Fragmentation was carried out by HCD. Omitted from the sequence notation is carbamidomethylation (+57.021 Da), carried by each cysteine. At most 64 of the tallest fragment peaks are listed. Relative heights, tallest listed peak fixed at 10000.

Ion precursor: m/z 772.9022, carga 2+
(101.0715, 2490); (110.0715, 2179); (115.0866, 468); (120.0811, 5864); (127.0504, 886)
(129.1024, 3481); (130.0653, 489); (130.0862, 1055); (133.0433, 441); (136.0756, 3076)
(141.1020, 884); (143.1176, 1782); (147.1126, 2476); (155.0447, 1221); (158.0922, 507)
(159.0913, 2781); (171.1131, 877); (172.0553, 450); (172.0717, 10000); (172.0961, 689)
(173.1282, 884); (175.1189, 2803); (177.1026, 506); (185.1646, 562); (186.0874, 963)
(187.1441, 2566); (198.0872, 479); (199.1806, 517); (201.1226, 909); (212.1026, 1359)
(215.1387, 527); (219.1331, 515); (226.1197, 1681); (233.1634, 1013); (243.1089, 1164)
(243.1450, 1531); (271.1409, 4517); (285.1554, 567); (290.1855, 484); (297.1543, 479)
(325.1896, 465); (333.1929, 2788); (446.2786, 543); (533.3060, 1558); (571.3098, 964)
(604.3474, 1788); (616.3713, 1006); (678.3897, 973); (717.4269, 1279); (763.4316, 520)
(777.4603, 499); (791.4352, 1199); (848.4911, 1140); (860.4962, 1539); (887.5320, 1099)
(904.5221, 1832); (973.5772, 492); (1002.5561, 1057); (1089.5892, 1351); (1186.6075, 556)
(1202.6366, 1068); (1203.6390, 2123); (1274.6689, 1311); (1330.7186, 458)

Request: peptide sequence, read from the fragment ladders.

The uncharged mass of the precursor at m/z 772.9022 (2+) is 1543.790 Da.

The y ladder begins at 19.018 (water plus a proton) and is read from the C-terminus:
y1 147.1126: +128.0948 = K
y2 333.1929: +186.0803 = W
y3 446.2786: +113.0857 = L/I
y4 533.3060: +87.0274 = S
y5 604.3474: +71.0414 = A
y6 717.4269: +113.0795 = L/I
y8 887.5320: +170.1051 = perhaps A + V, or G + L/I (order unknown)
y9 1002.5561: +115.0241 = D
y10 1089.5892: +87.0331 = S
y11 1203.6390: +114.0498 = N
y12 1274.6689: +71.0299 = A
Final y -> MH+: 270.13 = perhaps N + R (order unknown)

Series: b; read from: N-terminus; start: a proton (1.007):
b2 172.0717: +171.0644 = perhaps G + N (order unknown)
b3 271.1409: +99.0692 = V

Reading, N- to C-terminus: <gap 171.0644>VANSD<gap 170.1051>LASLWK (unresolved stretches are given as masses). Each L may be isoleucine.

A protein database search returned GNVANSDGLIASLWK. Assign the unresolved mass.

GN weighs 171.064, for the gap of 171.0644.
GL weighs 170.106, for the gap of 170.1051.
The peptide's calculated mass is 1543.799 Da.

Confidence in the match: 0.90
Fragment annotation: 129.1024 [y1-H2O] | 130.0862 [y1-NH3] | 143.1176 [int(VA-CO)] | 147.1126 [y1] | 155.0447 [b2-NH3] | 158.0922 [int(AN-CO)] | 159.0913 [imm(W)] | 171.1131 [int(VA)] | 172.0717 [b2] | 173.1282 [int(SL-CO)] | 186.0874 [int(AN)] | 201.1226 [int(SL)] | 243.1450 [a3] | 271.1409 [b3] | 285.1554 [int(NVA)] | 333.1929 [y2] | 446.2786 [y3] | 533.3060 [y4] | 604.3474 [y5] | 717.4269 [y6] | 887.5320 [y8] | 1002.5561 [y9] | 1089.5892 [y10] | 1186.6075 [y11-NH3] | 1203.6390 [y11] | 1274.6689 [y12]